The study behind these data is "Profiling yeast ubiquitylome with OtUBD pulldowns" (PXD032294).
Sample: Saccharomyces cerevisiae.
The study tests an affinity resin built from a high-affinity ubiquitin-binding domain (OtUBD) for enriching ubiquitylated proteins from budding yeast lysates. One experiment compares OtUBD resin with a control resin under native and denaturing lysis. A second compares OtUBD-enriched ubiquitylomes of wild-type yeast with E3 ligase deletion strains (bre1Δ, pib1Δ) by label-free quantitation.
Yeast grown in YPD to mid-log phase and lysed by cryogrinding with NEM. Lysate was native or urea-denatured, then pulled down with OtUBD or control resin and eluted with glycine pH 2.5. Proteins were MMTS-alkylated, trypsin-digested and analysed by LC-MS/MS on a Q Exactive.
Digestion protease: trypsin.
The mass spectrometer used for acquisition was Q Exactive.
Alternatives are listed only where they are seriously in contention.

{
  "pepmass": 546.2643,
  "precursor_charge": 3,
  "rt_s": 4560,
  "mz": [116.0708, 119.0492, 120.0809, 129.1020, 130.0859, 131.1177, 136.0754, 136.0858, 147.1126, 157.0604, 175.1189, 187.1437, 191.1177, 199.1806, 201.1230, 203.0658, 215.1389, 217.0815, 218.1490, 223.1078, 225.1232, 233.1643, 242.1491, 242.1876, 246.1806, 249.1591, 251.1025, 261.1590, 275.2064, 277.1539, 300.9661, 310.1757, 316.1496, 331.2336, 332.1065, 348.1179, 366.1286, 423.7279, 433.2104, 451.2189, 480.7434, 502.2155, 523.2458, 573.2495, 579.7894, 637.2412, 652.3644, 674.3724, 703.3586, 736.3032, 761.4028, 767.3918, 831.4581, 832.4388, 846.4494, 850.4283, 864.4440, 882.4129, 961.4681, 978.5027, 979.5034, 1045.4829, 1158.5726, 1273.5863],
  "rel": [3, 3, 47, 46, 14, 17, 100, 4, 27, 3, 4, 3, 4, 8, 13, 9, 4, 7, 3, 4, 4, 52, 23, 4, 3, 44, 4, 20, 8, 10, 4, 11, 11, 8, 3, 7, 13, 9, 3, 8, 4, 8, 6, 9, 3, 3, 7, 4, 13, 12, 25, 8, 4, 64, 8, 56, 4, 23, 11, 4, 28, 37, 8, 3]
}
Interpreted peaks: {"147.11": "y1 +K", "310.18": "y2 +Y", "652.36": "y5 +DKV", "767.39": "y6 +D", "882.41": "y7 +D", "1045.48": "y8 +Y", "523.25": "y8(2+)", "1158.57": "y9 +I", "579.79": "y9(2+)", "1273.59": "y10 +D", "277.15": "b2 +IY", "129.10": "y1-H2O", "130.09": "y1-NH3", "249.16": "a2", "316.15": "int. SDI", "348.12": "int. YSD-H2O", "366.13": "int. YSD", "136.08": "imm(Y)"}
Best hit: IYSDIYDDDKVYK
How sure: 99%
PTMs: none; Calculated monoisotopic mass: 1635.7668 Da; Mass error: +2.6 ppm; Share of listed intensity explained: 41%; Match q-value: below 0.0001; Source protein: Uncharacterized protein YMR160W (YMR160W, Q03823); Location: 664-676; Measured neutral mass: 1635.771 Da; Stretches of unproven order: I1-Y2, D9-V11